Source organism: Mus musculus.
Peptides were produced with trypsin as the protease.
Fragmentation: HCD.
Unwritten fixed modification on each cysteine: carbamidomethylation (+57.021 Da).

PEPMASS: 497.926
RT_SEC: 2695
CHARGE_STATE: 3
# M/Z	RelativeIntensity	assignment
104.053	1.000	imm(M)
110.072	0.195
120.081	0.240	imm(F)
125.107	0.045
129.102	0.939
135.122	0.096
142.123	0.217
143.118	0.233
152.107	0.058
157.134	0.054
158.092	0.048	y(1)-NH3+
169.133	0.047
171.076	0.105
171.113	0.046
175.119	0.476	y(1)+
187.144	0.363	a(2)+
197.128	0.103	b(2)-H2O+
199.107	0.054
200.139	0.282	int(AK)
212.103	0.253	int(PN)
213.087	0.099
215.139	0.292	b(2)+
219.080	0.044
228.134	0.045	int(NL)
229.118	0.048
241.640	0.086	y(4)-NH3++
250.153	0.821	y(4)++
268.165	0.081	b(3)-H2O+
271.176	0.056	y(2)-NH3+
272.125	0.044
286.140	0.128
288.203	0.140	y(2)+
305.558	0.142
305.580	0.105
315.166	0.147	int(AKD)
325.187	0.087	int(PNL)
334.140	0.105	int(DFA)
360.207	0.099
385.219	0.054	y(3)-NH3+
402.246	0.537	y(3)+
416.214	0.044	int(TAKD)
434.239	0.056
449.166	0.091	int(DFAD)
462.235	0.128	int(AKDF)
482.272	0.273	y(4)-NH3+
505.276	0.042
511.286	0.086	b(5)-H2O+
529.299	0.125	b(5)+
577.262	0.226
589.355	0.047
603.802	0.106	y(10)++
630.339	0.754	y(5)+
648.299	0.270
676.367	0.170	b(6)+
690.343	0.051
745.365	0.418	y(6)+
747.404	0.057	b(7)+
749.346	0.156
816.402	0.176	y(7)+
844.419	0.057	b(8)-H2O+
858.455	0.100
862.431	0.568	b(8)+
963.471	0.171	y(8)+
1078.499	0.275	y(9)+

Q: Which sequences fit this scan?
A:
1. LTAKDFADMPNLR | 0.99

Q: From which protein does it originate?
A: Mimecan (Ogn, Q62000), residues 134 to 146.